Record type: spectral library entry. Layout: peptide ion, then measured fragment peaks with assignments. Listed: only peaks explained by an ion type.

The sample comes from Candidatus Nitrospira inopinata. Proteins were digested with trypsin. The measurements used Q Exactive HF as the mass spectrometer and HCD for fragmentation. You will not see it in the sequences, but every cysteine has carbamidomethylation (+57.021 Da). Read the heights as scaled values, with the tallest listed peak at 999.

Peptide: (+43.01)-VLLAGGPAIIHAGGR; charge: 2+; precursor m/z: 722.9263
(110.07, 143) (imm H)
(115.09, 178) (a(1))
(143.08, 410) (b(1))
(175.12, 240) (y(1))
(199.18, 66) (int(LL-28))
(212.10, 48) (int(GGP))
(226.12, 33) (int(GPA))
(227.18, 55) (int(LL))
(228.17, 39) (a(2))
(256.17, 999) (b(2))
(289.16, 71) (y(3))
(341.26, 37) (a(3))
(360.20, 115) (y(4))
(369.25, 389) (b(3))
(440.29, 90) (b(4))
(446.26, 98) (y(9)^2+)
(474.77, 75) (y(10)^2+)
(497.26, 177) (y(5))
(497.31, 38) (b(5))
(503.28, 132) (y(11)^2+)
(538.80, 114) (y(12)^2+)
(554.33, 35) (b(6))
(595.34, 86) (y(13)^2+)
(610.34, 206) (y(6))
(794.46, 35) (y(8))
(891.52, 325) (y(9))
(948.54, 210) (y(10))
(988.53, 35) (y(11)-17)
(1005.56, 754) (y(11))
(1076.60, 644) (y(12))
(1189.68, 167) (y(13))
Posterior probability: 85%